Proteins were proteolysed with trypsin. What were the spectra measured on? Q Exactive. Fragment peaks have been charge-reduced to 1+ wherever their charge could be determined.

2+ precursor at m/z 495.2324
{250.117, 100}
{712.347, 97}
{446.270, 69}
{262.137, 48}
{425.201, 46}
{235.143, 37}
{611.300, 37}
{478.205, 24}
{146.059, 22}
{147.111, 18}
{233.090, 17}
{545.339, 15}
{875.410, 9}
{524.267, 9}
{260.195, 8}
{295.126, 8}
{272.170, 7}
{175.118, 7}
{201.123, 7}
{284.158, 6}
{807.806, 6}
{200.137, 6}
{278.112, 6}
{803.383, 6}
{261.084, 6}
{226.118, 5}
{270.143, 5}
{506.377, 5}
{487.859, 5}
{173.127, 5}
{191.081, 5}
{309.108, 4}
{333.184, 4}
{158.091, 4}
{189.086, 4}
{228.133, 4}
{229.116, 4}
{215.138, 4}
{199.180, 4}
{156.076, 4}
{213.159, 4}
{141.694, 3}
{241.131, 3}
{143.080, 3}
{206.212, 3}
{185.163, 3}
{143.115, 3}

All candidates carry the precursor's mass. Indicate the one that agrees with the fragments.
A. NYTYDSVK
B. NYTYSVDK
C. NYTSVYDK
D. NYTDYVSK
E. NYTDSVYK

C, NYTSVYDK.

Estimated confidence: 99%
Ion assignments: 147.11 is y(1), 262.14 is y(2), 425.20 is y(3), 524.27 is y(4), 611.30 is y(5), 712.35 is y(6), 875.41 is y(7), 278.11 is b(2), 261.08 is b(2)-17, 250.12 is a(2), 189.09 is TS internal